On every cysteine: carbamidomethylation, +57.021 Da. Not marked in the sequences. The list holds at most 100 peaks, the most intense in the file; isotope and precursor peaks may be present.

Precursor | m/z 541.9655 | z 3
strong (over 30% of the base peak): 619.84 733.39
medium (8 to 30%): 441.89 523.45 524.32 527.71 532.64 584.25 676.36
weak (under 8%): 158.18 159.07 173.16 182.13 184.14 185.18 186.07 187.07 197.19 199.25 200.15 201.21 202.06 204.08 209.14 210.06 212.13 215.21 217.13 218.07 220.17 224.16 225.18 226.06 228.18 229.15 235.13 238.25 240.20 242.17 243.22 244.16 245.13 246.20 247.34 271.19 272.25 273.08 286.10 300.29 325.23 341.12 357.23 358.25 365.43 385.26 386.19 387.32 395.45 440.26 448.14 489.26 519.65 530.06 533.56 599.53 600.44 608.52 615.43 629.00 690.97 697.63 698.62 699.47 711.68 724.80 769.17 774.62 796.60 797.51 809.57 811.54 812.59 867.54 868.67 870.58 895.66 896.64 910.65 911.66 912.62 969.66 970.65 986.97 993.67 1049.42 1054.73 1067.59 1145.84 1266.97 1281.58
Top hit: SANIALVVYADGEK[Label:13C(6)15N(2)]R[Label:13C(6)15N(4)] (secure, 99%)
Molecular formula: C58[13C]12H116N14[15N]6O23; Calculated mass: 1622.8747 Da; Error: -0.0 ppm; Explained intensity: 51%; Bonds covered: 6 of 14; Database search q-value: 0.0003; Protein: Large ribosomal subunit protein uL2 (rplB, A6QJ89); Residues: 88-102; Species: Staphylococcus aureus
Marked peaks: 733.39 (y13^2+); 619.84 (y11^2+); 676.36 (y12^2+ or y6-NH3); 584.25 (y10^2+); 527.71 (y9^2+); 386.19 (b4); 358.25 (a4); 769.17 (y14^2+); 273.08 (b3); 440.26 (b5-NH3); 245.13 (a3)

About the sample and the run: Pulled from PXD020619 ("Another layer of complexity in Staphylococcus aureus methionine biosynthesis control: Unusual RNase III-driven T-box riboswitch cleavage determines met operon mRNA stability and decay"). This sample is of Staphylococcus aureus subsp. aureus str. Newman origin. Recorded for this sample: strain: Newman; material: cells; medium: chemically defined medium without methionine; treatment: methionine addition after methionine deprivation; dose: 10 mM methionine. Protease used: trypsin. Fragment masses are of low resolution, good to about 0.5 m/z.